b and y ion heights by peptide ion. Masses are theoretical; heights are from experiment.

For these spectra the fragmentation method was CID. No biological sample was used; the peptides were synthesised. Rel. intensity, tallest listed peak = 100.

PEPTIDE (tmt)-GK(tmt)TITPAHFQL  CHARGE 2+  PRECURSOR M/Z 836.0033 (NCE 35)
407.229	1	y3
480.318	4	b5²⁺
544.288	8	y4
564.363	19	b7²⁺
615.325	1	y5
632.893	59	b8²⁺
644.450	3	b2
692.911	21	y10²⁺
706.427	69	b9²⁺
712.378	22	y6
745.497	4	b3
770.456	100	b10²⁺
813.425	8	y7
858.581	11	b4
926.509	1	y8
959.629	36	b5
1027.557	1	y9
1127.719	20	b7
1264.778	5	b8
1411.846	1	b9

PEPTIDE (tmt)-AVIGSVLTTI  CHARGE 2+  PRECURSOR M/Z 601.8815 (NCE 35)
233.150	36	y2
334.197	27	y3
400.276	9	b2
447.281	27	y4
513.360	18	b3
570.381	18	b4
756.482	55	b6
803.487	9	y8
869.566	91	b7
970.613	100	b8

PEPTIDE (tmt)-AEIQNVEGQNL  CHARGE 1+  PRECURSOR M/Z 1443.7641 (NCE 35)
430.250	10	b2
543.334	13	b3
560.267	2	y5
671.393	29	b4
773.379	1	y7
785.435	60	b5
884.504	74	b6
901.437	2	y8
1013.547	100	b7
1014.521	7	y9
1070.568	26	b8
1143.564	1	y10
1198.627	87	b9
1312.669	71	b10

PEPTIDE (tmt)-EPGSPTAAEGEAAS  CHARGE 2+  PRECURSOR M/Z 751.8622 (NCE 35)
359.213	100	b1
434.188	4	y5
563.231	9	y6
600.319	30	b4
634.268	9	y7
798.419	13	b6
869.457	30	b7
903.405	13	y10
940.494	43	b8
1069.536	39	b9
1126.558	9	b10
1144.512	87	y13
1255.600	22	b11
1326.637	4	b12

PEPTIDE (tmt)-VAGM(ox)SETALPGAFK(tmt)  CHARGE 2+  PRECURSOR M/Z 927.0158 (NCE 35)
329.239	4	b1
376.276	6	y1
400.276	4	b2
457.297	3	b3
523.344	8	y2
594.381	3	y3
604.333	2	b4
651.403	3	y4
691.365	2	b5
748.456	100	y5
820.407	6	b6
861.540	15	y6
932.577	7	y7
992.492	14	b8
1033.624	13	y8
1105.576	40	b9
1162.667	5	y9
1249.699	7	y10
1259.650	1	b11
1330.687	3	b12
1453.756	3	y12
1477.756	3	b13
1524.793	5	y13

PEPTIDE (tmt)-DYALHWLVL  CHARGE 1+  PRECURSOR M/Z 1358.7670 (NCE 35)
508.260	4	b2
579.298	11	b3
667.393	2	y5
692.382	24	b4
829.441	41	b5
1014.577	7	y8
1015.520	46	b6
1128.604	72	b7
1227.672	100	b8

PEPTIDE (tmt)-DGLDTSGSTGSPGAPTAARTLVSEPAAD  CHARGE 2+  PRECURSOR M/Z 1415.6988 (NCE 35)
402.219	1	b2
515.303	10	b3
630.330	93	b4
688.315	3	y7
731.377	8	b5
801.399	3	y8
818.409	11	b6
875.431	10	b7
902.447	1	y9
962.463	14	b8
964.979	9	b19²⁺
1006.998	1	y22²⁺
1015.503	6	b20²⁺
1050.514	6	y23²⁺
1058.548	18	y10
1063.510	12	b9
1072.045	28	b21²⁺
1120.532	17	b10
1121.579	57	b22²⁺
1129.585	13	y11
1165.095	21	b23²⁺
1200.622	11	y12
1207.564	70	b11
1215.093	3	y26²⁺
1229.617	100	b24²⁺
1243.604	1	y27²⁺
1278.143	9	b25²⁺
1301.670	4	y13
1304.617	16	b12
1313.661	54	b26²⁺
1349.180	80	b27²⁺
1361.638	16	b13
1398.722	35	y14
1432.675	29	b14
1469.759	10	y15
1526.781	10	y16
1623.834	76	y17
1630.776	5	b16
1701.813	6	b17
1710.866	10	y18
1767.887	19	y19
1772.850	3	b18
1868.935	12	y20
1928.951	3	b19
1955.967	7	y21

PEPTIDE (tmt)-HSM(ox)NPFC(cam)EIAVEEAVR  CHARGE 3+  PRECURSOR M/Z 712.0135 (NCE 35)
227.634	1	b2²⁺
274.187	4	y2
301.152	2	b3²⁺
345.224	12	y3
351.693	1	y6²⁺
358.173	6	b4²⁺
367.229	3	b1
406.700	9	b5²⁺
443.753	2	y8²⁺
474.267	14	y4
480.234	11	b6²⁺
508.275	7	y9²⁺
560.249	16	b7²⁺
588.290	26	y10²⁺
601.297	7	b3
603.310	32	y5
624.771	82	b8²⁺
661.824	10	y11²⁺
681.313	70	b9²⁺
702.378	100	y6
715.339	7	b4
716.831	12	b10²⁺
766.365	22	b11²⁺
767.372	3	y13²⁺
773.415	60	y7
812.392	1	b5
830.887	18	b12²⁺
886.499	20	y8
895.408	9	b13²⁺
930.927	27	b14²⁺
959.461	9	b6
980.461	19	b15²⁺
1015.542	12	y9
1119.491	3	b7
1175.573	21	y10
1248.534	3	b8
1322.641	1	y11
1419.694	2	y12

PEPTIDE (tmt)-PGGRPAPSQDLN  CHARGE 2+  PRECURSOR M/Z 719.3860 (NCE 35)
384.244	1	b2
475.274	1	b8²⁺
539.304	2	b9²⁺
556.278	1	y11²⁺
597.367	100	b4
653.359	29	b11²⁺
673.315	4	y6
765.457	4	b6
841.405	3	y8
1111.549	1	y11
1192.627	2	b10

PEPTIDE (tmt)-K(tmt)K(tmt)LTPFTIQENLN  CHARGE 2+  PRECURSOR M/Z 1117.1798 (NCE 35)
587.428	6	b1
701.973	9	b6²⁺
730.373	6	y6
752.497	22	b7²⁺
809.039	26	b8²⁺
831.421	3	y7
873.068	46	b9²⁺
937.590	59	b10²⁺
944.686	12	b2
994.611	100	b11²⁺
1051.153	49	b12²⁺
1057.770	15	b3
1075.542	8	y9
1158.818	30	b4
1176.589	1	y10
1402.939	6	b6
1503.987	4	b7
1617.071	8	b8
1646.932	1	y12
1745.129	1	b9

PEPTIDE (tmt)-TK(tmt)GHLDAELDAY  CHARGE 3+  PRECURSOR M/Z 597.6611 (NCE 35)
182.081	8	y1
253.118	8	y2
441.782	3	b4²⁺
481.229	3	y4
498.324	11	b5²⁺
552.254	3	y10²⁺
555.837	22	b6²⁺
591.356	16	b7²⁺
655.877	46	b8²⁺
681.309	5	y6
712.419	43	b9²⁺
745.497	8	b3
769.933	100	b10²⁺
805.451	97	b11²⁺